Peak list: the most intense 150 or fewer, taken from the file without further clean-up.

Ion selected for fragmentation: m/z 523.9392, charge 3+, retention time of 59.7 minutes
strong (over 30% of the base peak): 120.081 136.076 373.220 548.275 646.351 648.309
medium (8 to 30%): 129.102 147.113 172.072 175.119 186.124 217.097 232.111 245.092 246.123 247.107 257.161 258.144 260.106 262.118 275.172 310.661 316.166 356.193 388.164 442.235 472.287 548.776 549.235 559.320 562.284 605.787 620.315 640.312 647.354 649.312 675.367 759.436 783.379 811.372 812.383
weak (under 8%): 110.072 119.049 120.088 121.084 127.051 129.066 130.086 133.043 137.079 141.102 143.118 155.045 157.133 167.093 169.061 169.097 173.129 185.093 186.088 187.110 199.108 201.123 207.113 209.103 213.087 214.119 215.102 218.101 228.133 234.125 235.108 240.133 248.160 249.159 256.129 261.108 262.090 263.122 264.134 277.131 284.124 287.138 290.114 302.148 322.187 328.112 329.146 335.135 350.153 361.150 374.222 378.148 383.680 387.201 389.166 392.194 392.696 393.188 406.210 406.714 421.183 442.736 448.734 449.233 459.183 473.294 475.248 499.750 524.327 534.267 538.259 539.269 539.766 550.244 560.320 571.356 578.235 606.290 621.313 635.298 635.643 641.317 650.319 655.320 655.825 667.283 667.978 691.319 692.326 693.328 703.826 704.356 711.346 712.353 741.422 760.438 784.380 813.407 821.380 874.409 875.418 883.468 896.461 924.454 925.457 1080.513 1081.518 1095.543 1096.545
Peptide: YRDNVYLSSVPTR (high, 99%)
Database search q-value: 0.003
Source protein: 3-keto-disaccharide hydrolase domain-containing protein (NEMVEDRAFT_v1g246689, A7SQ30)
Taxon: Nematostella vectensis
Cleavage: one end was not made by the enzyme
Order not shown by the fragments: Y1-N4, P11-T12
What each peak is: 136.076 Y immonium, 646.351 y6, 373.220 y3, 648.309 b5, 811.372 b6, 559.320 y5, 759.436 y7, 647.354 y6 13C, 175.119 y1, 812.383 b6 13C, 620.315 a5, 649.312 b5 13C, 356.193 y3-NH3, 549.235 b4, 783.379 a6, 472.287 y4, 760.438 y7 13C, 137.079 Y immonium 13C, 1080.513 b9-H2O, 924.454 b7, 374.222 y3 13C, 187.110 y3²⁺, 560.320 y5 13C, 621.313 a5 13C, 896.461 a7, 741.422 y7-H2O, 925.457 b7 13C, 329.146 internal DNV, 473.294 y4 13C, 784.380 a6 13C, 228.133 y4-NH3²⁺, 1081.518 b9-H2O 13C, 650.319 b5 13C2

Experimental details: Organism of origin: Nematostella vectensis. The proteins had been digested by trypsin. Mass spectrometer Q Exactive, fragmentation HCD.